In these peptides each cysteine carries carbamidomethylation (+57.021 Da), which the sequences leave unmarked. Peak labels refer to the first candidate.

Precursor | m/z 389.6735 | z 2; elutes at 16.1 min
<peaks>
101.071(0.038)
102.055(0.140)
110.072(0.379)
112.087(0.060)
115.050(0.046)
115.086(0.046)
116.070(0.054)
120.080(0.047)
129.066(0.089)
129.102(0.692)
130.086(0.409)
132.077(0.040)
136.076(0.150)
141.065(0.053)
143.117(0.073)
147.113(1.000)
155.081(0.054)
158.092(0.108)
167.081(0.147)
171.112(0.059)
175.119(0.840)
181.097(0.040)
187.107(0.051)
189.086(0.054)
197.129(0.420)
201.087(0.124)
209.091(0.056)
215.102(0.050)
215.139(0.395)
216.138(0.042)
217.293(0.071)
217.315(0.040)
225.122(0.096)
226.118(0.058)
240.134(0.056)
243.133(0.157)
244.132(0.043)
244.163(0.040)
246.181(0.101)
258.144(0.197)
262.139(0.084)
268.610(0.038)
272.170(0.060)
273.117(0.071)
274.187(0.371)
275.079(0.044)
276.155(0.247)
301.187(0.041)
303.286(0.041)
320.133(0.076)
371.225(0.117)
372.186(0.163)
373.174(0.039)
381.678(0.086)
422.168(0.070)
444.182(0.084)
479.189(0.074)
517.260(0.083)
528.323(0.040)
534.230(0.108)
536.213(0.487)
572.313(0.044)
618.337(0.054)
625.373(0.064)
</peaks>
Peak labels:
147.11 y1 +K
262.14 y2 +D
422.17 y3 +C
479.19 y4 +G
536.21 y5 +G
268.61 y5^2
243.13 b2 +EL
129.10 y1-H2O
130.09 y1-NH3
244.13 y2-H2O
225.12 b2-H2O
102.06 a1
215.14 a2
275.08 internal-GGC
Match: ELGGCDK
Estimated probability: 0.99
Mods: only the fixed ones | Elemental formula: C30H51N9O13S | Mass error: -0.3 ppm | Intensity explained: 41% | Backbone bonds with an ion: 5 of 6 | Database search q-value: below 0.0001 | Taxon: Homo sapiens | Neutral mass: 777.332 Da

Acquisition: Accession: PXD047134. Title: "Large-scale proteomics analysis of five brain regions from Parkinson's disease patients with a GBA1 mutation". Sample: Homo sapiens. Tissue lysed in 5% SDS, S-Trap digestion with trypsin, nanoUPLC C18 (T3 HSS) 150 min gradient, Q Exactive HFX, data-dependent acquisition Top20. Sample details: material: brain tissue; clinical group: idiopathic Parkinson's disease. Enzyme: trypsin. Fragmented using HCD.